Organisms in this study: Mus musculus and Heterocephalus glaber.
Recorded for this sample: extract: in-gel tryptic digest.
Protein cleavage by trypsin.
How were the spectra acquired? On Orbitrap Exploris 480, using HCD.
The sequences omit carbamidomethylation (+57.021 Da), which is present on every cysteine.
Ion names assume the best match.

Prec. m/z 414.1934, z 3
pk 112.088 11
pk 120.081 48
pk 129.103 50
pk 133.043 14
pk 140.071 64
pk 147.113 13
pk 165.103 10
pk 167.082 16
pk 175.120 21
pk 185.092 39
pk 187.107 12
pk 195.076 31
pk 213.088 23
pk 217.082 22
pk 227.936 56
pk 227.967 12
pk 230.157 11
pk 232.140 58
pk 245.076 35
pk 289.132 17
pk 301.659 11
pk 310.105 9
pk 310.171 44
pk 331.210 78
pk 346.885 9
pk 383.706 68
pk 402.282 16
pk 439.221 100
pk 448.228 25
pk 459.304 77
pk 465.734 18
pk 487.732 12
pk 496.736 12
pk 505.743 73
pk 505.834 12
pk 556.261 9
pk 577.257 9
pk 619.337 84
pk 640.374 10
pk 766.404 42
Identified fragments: {"y1": 175.12, "y2": 232.14, "y3": 331.21, "y4": 459.30, "y4^2+": 230.16, "y5": 619.34, "y5^2+": 310.17, "y6": 766.40, "y6^2+": 383.71, "y7^2+": 448.23, "y8^2+": 505.74, "y9^2+": 556.26, "y5-NH3^2+": 301.66, "y7-H2O^2+": 439.22, "y8-H2O^2+": 496.74, "b2-H2O": 213.09, "int(TD)": 217.08, "int(DE)": 245.08, "int(CK)": 289.13, "immonium R-NH3": 112.09, "immonium F": 120.08, "immonium C(cam)": 133.04}
Likeliest peptide: ETDEFCKVGR
Match confidence: 99%
Theoretical neutral mass: 1239.5554 Da; Precursor mass error: +2.4 ppm; Intensity explained: 69%; Cleavages seen: 9 of 9; Source protein: Sorbitol dehydrogenase (Sord, G5BF71); Position in protein: 101-110; Observed mass: 1239.558 Da; Order not shown by the fragments: none